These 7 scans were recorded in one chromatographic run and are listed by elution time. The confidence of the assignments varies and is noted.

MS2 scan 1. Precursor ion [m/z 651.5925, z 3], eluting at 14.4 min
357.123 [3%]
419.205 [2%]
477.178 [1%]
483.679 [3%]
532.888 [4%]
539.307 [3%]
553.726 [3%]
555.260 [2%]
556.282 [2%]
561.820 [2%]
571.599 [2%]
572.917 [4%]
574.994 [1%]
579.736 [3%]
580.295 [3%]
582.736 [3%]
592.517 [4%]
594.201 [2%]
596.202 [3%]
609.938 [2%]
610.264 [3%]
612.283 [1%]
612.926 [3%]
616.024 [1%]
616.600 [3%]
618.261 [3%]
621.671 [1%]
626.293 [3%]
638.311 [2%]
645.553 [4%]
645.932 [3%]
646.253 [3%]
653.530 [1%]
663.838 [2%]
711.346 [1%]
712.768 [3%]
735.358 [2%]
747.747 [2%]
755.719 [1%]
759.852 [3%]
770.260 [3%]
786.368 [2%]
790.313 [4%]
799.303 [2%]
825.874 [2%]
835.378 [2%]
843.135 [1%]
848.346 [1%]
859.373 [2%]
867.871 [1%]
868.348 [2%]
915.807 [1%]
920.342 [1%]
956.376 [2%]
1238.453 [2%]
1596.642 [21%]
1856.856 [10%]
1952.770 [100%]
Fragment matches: [(555.26, "y4"), (626.29, "y5 +A"), (1596.64, "y12"), (532.89, "y12^3+"), (920.34, "y13^2+ +Y(ph)"), (357.12, "b2 +IY(ph)"), (1238.45, "y9-18"), (790.31, "y12-17^2+")]
Peptide candidates:
  IY(ph)PSREEY(ph)EAHQDR [90%]
Formula: C77H115N23O33P2
Precursor mass error: +2.8 ppm
Explained intensity: 15%
Bonds covered: 4 of 13
Measured neutral mass: 1951.756 Da

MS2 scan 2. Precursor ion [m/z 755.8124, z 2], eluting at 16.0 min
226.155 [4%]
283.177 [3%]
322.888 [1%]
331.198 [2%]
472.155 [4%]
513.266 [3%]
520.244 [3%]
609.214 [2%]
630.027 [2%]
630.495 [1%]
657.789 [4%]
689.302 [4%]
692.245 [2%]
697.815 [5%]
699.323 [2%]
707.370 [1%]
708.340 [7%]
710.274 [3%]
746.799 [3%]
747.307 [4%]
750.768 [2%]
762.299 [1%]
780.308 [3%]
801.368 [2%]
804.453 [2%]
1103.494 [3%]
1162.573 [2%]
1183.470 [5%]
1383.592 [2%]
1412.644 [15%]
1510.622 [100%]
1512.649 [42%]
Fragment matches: [(331.20, "y3 +SPK"), (801.37, "y6 +S(ph)RF"), (520.24, "y8^2+ +HT"), (472.16, "b3 +VY(ph)E"), (609.21, "b4 +H"), (710.27, "b5 +T"), (226.16, "y2-18"), (804.45, "y7-98"), (692.25, "b5-18"), (746.80, "prec-18^2+"), (747.31, "prec-17^2+"), (1510.62, "prec")]
Peptide candidates:
  VY(ph)EHTS(ph)RFSPK [50%]
  VY(ph)EHTSRFS(ph)PK [30%]
  VY(ph)EHT(ph)SRFSPK [5%]
Measured neutral mass: 1509.610 Da

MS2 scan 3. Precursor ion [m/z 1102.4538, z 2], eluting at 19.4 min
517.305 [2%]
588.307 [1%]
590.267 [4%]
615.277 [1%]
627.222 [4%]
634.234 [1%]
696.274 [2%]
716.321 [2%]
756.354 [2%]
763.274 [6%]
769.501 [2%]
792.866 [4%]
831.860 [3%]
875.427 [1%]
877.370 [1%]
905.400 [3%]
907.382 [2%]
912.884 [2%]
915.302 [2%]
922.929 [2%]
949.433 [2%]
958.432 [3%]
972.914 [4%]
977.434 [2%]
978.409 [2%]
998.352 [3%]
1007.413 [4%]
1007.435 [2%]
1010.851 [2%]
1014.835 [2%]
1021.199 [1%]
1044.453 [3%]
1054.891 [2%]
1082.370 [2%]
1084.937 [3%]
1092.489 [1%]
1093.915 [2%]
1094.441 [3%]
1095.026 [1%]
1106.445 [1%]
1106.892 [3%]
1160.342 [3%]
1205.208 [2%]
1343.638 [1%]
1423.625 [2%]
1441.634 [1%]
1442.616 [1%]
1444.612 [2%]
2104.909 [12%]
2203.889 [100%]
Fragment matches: [(634.23, "y6"), (763.27, "y7 +E"), (1106.45, "y10 +ETL"), (588.31, "b6"), (1441.63, "b14"), (907.38, "b17^2+ +EEN"), (1007.41, "b19^2+ +EA"), (756.35, "b8-17"), (1343.64, "b14-98"), (1423.63, "b14-18"), (922.93, "b18-98^2+"), (958.43, "b19-98^2+"), (1093.92, "prec-17^2+"), (2203.89, "prec")]
Peptide candidates:
  ASKTAENATS(ph)GETLEENEAGD [50%]
  ASKTAENAT(ph)SGETLEENEAGD [35%]
Measured neutral mass: 2202.893 Da

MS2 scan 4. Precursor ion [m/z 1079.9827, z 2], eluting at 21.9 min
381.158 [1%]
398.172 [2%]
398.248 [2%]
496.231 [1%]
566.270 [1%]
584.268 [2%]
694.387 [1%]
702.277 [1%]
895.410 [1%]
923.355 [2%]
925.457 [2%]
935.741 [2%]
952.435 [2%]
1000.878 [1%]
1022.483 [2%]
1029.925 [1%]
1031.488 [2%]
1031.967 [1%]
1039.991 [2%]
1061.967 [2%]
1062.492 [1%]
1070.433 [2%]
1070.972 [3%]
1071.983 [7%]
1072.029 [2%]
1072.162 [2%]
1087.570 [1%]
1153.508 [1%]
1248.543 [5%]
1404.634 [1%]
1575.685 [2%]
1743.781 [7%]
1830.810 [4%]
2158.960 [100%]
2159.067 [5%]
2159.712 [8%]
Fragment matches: [(1248.54, "y11"), (1575.69, "y14 +PET"), (1743.78, "y16 +PA"), (1830.81, "y17 +S"), (584.27, "b7"), (925.46, "y9-98"), (398.17, "b5-18"), (1404.63, "b15-17"), (1070.97, "prec-18^2+"), (2158.96, "prec")]
Peptide candidates:
  EGAASPAPETPQPTSPETS(ph)PK [50%]
  EGAASPAPETPQPTS(ph)PETSPK [30%]
  EGAASPAPETPQPTSPET(ph)SPK [5%]
Measured neutral mass: 2157.951 Da

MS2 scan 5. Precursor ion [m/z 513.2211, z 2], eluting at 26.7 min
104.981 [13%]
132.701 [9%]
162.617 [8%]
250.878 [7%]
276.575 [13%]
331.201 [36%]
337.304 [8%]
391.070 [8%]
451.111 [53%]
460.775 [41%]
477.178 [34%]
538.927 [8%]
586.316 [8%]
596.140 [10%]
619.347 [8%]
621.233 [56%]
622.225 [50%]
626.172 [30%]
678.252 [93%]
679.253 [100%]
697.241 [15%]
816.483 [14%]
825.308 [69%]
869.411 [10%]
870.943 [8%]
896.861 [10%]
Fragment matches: [(477.18, "y3 +Y(ph)SK"), (621.23, "y5 +SG"), (678.25, "y6 +G"), (825.31, "y7 +F")]
Peptide candidates:
  SLFGSGY(ph)SK [99%]
Formula: C43H65N10O17P
Precursor mass error: +0.9 ppm
Explained intensity: 35%
Bonds covered: 4 of 8
Measured neutral mass: 1024.428 Da

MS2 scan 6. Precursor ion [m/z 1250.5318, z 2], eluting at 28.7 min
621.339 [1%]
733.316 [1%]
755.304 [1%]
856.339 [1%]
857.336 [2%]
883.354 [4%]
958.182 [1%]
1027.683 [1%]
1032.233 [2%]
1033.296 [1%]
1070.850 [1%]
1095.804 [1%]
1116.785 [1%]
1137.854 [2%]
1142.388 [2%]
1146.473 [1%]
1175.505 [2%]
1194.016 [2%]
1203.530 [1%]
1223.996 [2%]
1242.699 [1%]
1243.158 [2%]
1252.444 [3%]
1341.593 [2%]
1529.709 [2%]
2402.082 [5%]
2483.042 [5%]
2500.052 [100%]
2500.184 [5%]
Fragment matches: [(755.30, "y7"), (883.35, "y8 +Q"), (1529.71, "y15-98"), (856.34, "b8-17"), (1341.59, "b13-17"), (2500.05, "prec")]
Peptide candidates:
  QGADREESPMTGVC(cam)VQQS(ph)PVASS [35%]
  QGADREESPMTGVC(cam)VQQSPVASS(ph) [15%]
  QGADREESPMTGVC(cam)VQQSPVAS(ph)S [10%]
Measured neutral mass: 2499.049 Da

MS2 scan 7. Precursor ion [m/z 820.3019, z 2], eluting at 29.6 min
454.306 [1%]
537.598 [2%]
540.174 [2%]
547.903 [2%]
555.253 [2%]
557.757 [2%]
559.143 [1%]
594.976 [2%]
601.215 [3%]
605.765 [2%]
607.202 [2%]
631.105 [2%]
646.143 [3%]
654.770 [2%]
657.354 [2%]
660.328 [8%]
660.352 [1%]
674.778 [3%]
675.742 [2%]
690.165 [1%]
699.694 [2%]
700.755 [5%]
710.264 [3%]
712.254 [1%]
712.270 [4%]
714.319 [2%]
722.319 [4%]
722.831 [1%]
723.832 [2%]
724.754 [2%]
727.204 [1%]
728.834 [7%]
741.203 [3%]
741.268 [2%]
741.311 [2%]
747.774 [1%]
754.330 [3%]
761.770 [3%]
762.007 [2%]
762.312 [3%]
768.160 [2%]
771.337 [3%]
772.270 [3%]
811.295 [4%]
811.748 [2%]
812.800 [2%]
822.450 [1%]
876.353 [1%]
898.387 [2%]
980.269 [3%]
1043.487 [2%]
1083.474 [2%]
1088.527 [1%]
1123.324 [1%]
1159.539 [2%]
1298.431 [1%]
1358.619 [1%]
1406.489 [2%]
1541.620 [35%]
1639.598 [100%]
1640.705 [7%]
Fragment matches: [(660.33, "y5"), (712.27, "y11^2+"), (980.27, "b8"), (1406.49, "y11-17"), (811.30, "prec-18^2+"), (1639.60, "prec")]
Peptide candidates:
  TDS(ph)TS(ph)DGRPAWMR [35%]
  TDS(ph)T(ph)SDGRPAWMR [10%]
  TDST(ph)S(ph)DGRPAWMR [10%]
Measured neutral mass: 1638.589 Da

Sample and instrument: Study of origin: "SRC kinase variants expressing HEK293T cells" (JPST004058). Source species: Homo sapiens. Conditions of this sample: strain: HEK293T; material: cell lysate; extract: TiO2 phosphopeptide enrichment. Protease: trypsin.